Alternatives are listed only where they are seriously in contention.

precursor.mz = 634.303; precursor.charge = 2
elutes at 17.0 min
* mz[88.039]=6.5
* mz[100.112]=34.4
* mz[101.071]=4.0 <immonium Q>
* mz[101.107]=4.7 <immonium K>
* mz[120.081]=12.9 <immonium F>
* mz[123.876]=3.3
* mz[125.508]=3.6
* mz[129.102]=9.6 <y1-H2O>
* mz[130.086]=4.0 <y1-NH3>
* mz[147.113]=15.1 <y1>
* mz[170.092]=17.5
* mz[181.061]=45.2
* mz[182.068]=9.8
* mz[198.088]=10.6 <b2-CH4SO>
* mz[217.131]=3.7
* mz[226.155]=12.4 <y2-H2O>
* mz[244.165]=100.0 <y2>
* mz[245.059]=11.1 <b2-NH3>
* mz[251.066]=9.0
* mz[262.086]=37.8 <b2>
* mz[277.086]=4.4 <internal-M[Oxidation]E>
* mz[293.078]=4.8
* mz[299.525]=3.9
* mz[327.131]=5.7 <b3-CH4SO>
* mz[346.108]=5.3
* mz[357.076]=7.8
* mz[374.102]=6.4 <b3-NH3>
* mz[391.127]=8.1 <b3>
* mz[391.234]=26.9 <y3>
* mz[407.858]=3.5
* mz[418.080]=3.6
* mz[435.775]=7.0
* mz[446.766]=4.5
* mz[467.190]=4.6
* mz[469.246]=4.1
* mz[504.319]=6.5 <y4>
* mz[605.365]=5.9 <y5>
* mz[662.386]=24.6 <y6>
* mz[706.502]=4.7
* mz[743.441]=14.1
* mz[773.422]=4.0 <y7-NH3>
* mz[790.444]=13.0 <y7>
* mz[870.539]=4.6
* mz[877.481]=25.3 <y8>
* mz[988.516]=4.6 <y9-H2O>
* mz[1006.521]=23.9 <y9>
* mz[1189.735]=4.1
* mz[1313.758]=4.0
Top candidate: NM[Oxidation]ESQGTLFPK
Conf.: very high, 99%
Calculated monoisotopic mass: 1266.5914 Da | Explained intensity: 64% | Bonds covered: 9 of 10 | Precursor neutral mass: 1266.591 Da

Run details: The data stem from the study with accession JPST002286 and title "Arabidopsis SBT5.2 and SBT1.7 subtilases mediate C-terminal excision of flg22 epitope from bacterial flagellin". Sample details: organism: Arabidopsis thaliana; strain: Columbia; material: native 2D gel piece of submerged culture medium; genotype: wild type; medium: B5 liquid medium with 1% sucrose; extract: in-gel Lys-C/trypsin digest. Digestion was done with trypsin. Instrument = Q Exactive; fragmentation = HCD.